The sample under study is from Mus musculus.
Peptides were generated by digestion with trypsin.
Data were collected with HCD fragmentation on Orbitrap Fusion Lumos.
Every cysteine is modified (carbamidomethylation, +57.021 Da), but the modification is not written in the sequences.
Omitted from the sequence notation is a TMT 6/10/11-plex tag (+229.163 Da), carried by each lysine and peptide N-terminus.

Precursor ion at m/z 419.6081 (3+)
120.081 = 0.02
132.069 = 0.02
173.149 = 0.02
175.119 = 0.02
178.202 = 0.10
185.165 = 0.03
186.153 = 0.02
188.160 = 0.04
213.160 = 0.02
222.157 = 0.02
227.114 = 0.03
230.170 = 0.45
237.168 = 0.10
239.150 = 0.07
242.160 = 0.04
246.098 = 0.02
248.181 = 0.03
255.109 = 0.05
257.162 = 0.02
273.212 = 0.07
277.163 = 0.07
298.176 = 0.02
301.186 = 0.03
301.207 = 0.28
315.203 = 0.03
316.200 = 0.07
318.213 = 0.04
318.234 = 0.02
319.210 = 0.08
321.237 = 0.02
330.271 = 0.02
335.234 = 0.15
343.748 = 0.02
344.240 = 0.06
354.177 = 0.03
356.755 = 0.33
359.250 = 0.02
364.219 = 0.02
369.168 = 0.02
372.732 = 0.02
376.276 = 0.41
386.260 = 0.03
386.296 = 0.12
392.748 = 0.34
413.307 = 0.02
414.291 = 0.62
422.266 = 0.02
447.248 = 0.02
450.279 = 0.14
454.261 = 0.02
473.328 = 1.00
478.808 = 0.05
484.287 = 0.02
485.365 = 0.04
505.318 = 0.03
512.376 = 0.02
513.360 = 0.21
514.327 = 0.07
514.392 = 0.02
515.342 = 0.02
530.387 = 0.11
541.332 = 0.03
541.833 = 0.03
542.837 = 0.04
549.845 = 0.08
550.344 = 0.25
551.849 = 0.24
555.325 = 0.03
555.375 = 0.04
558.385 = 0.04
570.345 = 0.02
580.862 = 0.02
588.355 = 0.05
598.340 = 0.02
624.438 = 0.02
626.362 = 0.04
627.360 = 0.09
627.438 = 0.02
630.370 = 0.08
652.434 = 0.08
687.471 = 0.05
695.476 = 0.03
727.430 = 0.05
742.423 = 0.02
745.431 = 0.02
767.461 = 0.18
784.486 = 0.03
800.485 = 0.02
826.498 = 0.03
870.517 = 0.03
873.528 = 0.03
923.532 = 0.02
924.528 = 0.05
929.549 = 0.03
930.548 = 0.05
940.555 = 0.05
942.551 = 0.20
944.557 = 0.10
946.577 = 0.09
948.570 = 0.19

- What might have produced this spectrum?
  AIVRDPK (prob. 0.99)

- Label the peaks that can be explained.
  int. IV-CO (185.165), int. IV (213.160), cleaved tag (230.170), y2 2+ (237.168), a1 (273.212), b1 (301.207), b4 2+ (335.234), y1-NH3 (359.250), y4-NH3 2+ (364.219), y4 2+ (372.732), y1 (376.276), a2 (386.296), b5 2+ (392.748), b2 (414.291), y5 2+ (422.266), y2 (473.328), y6 2+ (478.808), int. IVRD (484.287), a3 (485.365), b3 (513.360), y3-H2O (570.345), y3 (588.355), b4-NH3 (652.434), y4-NH3 (727.430), b5-NH3 (767.461), b5 (784.486), y5-NH3 (826.498)